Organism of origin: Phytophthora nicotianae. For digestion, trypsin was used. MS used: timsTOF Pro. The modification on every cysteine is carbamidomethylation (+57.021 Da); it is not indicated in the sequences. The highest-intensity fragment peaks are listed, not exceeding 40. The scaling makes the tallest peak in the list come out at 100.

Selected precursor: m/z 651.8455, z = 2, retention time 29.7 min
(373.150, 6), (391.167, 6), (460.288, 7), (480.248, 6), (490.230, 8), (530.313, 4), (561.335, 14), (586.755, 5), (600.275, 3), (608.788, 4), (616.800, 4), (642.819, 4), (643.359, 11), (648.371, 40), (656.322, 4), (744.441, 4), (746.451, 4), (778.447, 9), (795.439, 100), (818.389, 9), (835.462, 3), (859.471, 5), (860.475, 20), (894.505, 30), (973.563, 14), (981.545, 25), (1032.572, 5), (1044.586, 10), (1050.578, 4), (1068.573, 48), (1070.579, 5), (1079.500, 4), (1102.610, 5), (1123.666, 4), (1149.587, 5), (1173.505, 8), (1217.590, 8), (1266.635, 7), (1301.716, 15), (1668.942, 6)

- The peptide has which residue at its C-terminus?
  R, that is, arginine.

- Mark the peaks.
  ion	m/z
y4	460.288
y5	561.335
y6	648.371
y7	795.439
y8	894.505
y9	981.545
y10	1068.573
y10-H2O	1050.578
b4-H2O	391.167
b5-H2O	490.230

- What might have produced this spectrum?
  {"AYSSVFSTLTAR": "99%"}